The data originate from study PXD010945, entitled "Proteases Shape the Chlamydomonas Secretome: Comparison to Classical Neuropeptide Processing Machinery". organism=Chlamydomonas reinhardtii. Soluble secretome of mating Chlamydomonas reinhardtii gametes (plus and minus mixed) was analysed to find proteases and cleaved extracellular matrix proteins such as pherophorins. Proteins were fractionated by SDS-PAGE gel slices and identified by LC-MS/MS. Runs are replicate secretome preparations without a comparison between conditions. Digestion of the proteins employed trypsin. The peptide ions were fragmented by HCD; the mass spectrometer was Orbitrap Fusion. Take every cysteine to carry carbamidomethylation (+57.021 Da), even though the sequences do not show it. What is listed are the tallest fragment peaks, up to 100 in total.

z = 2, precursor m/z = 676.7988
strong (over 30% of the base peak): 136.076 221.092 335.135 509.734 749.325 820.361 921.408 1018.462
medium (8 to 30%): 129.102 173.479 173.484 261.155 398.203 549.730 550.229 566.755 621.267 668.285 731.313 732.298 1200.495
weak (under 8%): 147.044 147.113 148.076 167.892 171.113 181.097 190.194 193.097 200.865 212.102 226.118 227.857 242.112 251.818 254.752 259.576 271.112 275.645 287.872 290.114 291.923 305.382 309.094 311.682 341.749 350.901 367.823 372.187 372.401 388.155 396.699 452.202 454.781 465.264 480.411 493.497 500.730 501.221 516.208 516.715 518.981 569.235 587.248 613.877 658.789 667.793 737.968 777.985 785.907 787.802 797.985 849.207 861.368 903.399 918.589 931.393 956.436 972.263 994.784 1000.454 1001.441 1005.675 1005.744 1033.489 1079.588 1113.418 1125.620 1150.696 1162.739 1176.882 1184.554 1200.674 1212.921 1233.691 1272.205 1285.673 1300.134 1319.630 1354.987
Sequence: YGNPTAQACENK
Conf.: 99%
Modifications: only the fixed ones | Monoisotopic mass: 1351.5827 Da | Cleavages seen: 9 of 11 | Protein match: plant cystathionine gamma-synthase (CHLRE_03g144627v5, A8J355) | Residues whose order the peaks leave open: Y1-G2, C9-E10
Marked peaks: 1018.462: y9 | 509.734: y9++ | 136.076: Imm-Y | 335.135: b3 | 820.361: y7 | 921.408: y8 | 221.092: b2 | 749.325: y6 | 621.267: y5 | 550.229: y4 | 566.755: y10++ | 261.155: y2 | 398.203: int PTAQ | 732.298: y6-NH3 | 129.102: y1-H2O | 668.285: prec-NH3++ | 731.313: y6-H2O | 667.793: prec-H2O++ | 452.202: y8-H2O++ | 500.730: y9-H2O++ | 372.187: y3-H2O | 501.221: y9-NH3++ | 1001.441: y9-NH3 | 587.248: b6-NH3 | 516.208: b5-NH3 | 903.399: y8-H2O | 1000.454: y9-H2O | 193.097: a2 | 147.113: y1 | 212.102: int NP